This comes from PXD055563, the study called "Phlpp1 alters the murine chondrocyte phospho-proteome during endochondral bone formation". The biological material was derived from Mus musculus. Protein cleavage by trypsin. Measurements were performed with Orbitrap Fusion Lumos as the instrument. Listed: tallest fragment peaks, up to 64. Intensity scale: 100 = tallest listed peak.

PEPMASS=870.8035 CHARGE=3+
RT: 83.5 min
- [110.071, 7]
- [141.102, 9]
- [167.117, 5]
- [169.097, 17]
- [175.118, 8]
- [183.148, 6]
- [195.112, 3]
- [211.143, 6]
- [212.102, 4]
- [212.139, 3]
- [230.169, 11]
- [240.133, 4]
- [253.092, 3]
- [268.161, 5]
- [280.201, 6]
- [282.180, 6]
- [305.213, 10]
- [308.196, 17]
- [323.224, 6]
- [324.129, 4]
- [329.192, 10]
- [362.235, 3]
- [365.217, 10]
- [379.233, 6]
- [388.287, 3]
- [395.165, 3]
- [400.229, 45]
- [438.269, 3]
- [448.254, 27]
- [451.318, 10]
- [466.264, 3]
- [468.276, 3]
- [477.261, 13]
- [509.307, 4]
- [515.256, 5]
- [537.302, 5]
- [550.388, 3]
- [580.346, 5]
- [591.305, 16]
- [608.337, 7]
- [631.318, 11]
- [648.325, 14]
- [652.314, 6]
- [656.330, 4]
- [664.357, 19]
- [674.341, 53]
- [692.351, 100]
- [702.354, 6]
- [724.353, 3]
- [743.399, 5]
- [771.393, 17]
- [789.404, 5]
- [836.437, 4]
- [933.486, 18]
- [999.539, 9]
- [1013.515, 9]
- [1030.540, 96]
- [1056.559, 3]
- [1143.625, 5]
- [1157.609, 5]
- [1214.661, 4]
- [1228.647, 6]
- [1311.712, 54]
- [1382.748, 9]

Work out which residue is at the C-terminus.
R, arginine.

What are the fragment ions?
ion	m/z
y1	175.118
y3	329.192
y4	400.229
y5	515.256
y6	652.314
y8	836.437
y9	933.486
y10	1030.540
y11	1143.625
y12	1214.661
y13	1311.712
y14	1382.748
b1	362.235
b2	477.261
b4	591.305
b5	692.351
b6	789.404
b8	999.539
b9	1056.559
b10	1157.609
b11	1228.647
y10-17	1013.515
b5-18	674.341
b6-18	771.393
a5	664.357
internal-AP-28	141.102
internal-PP-28	167.117
internal-AP	169.097
internal-PI-28	183.148
internal-PP	195.112
internal-PI	211.143
internal-AAP	240.133
internal-HD	253.092
internal-PAL	282.180
internal-PPI	308.196
internal-AHD	324.129
internal-PPIG	365.217
internal-PALP	379.233
internal-AHDA	395.165
internal-PPIGT	466.264
internal-PPIGTA	537.302
internal-PPLAHD	631.318
Imm-H	110.071
cleaved tag	305.213

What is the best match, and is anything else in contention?
[+304.2071]-GDGGTPPIGTAAPALPPLAHDAPGR - 99%

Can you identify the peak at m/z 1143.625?
m/z 1143.625 is assigned as y11, that is, the last 11 residues (LPPLAHDAPGR), charge 1+.

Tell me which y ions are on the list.
y1, y3, y4, y5, y6, y8, y9, y10, y11, y12, y13 and y14.

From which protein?
Histone-lysine N-methyltransferase EHMT2 (Ehmt2, Q9Z148), residues 604 to 628.